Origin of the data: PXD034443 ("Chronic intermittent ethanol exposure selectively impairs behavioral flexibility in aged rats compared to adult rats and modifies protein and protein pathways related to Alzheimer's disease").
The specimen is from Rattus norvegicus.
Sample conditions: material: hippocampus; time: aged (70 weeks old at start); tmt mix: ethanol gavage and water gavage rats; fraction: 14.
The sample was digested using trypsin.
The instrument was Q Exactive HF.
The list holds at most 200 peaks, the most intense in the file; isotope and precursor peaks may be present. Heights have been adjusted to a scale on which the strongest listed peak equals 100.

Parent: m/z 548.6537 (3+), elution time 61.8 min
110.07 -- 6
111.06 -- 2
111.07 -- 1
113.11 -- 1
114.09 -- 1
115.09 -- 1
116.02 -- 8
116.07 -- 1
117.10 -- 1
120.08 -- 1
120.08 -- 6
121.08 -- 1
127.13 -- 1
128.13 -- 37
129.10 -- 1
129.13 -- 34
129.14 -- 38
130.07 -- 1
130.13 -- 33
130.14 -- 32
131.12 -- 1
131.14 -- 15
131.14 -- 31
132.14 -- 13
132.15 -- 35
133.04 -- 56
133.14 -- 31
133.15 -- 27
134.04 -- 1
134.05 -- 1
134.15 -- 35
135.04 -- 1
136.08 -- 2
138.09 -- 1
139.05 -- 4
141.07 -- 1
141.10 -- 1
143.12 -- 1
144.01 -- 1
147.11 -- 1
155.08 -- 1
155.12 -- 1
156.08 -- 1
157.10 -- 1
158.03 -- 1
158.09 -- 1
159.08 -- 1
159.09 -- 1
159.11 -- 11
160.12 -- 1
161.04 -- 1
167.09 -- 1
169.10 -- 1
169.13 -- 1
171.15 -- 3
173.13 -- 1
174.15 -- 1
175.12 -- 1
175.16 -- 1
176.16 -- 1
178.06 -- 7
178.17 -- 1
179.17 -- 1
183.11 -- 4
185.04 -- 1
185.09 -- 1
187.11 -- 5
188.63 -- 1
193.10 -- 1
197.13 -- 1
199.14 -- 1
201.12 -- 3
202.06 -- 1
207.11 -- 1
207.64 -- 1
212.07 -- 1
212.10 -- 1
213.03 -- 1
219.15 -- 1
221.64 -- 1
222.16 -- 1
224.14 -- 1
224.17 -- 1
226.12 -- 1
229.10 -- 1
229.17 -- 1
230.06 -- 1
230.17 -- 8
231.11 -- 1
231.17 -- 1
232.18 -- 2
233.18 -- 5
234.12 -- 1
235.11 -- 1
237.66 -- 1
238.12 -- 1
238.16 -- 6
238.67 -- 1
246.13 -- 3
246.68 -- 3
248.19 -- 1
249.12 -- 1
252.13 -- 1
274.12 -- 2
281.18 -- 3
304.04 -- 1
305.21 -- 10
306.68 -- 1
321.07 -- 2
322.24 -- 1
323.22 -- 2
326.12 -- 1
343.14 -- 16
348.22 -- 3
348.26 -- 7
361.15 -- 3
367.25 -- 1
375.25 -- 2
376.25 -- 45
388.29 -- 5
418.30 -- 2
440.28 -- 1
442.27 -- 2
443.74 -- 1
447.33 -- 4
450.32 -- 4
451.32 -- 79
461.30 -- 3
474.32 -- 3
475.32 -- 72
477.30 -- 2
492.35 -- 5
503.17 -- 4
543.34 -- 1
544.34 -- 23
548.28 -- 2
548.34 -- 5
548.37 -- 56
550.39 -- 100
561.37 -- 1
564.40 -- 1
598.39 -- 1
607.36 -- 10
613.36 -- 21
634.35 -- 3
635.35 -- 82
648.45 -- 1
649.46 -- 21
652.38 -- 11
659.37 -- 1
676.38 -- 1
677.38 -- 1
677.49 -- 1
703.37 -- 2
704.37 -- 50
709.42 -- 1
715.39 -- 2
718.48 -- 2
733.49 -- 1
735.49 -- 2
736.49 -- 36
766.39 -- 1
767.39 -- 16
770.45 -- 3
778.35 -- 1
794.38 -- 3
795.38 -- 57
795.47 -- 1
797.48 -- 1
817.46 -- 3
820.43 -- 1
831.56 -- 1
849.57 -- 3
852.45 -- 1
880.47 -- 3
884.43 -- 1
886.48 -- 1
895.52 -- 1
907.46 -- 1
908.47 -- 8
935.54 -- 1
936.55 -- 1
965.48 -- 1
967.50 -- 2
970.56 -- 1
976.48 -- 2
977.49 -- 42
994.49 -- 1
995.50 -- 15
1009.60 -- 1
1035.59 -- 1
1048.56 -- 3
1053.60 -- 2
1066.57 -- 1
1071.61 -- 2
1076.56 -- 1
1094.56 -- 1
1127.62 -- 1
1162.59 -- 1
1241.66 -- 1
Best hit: (tmtpro)-AVC(cam)C(cam)LSVVK(tmtpro) [99%]
Formula: C59[13C]14H128N14[15N]4O19S2 | Precursor error: -0.2 ppm | Backbone bonds with an ion: 8 of 8 | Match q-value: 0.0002
Fragment ions: 127.13: reporter ion, 128.13: reporter ion, 129.13: reporter ion, 129.14: reporter ion, 130.13: reporter ion, 130.14: reporter ion, 131.14: reporter ion, 131.14: reporter ion, 132.14: reporter ion, 132.15: reporter ion, 133.04: immonium C(cam), 133.14: reporter ion, 133.15: reporter ion, 134.15: reporter ion, 159.11: int SV-CO, 160.12: int SV-CO isotope, 169.10: int SV-H2O, 171.15: int VV-CO, 173.13: int LS-CO, 183.11: int LS-H2O, 187.11: int SV, 199.14: int VV, 201.12: int LS, 246.13: int C(cam)L-CO, 274.12: int C(cam)L, 305.21: whole tag, 321.07: int C(cam)C(cam), 343.14: int C(cam)LS-H2O, 348.26: a1, 361.15: int C(cam)LS, 376.25: b1, 447.33: a2, 451.32: y1, 475.32: b2, 550.39: y2, 607.36: a3, 635.35: b3, 649.46: y3, 718.48: y4-H2O, 736.49: y4, 767.39: a4, 795.38: b4, 831.56: y5-H2O, 849.57: y5, 880.47: a5, 908.47: b5, 967.50: a6, 977.49: b6-H2O, 995.50: b6, 1009.60: y6, 1066.57: a7, 1076.56: b7-H2O, 1094.56: b7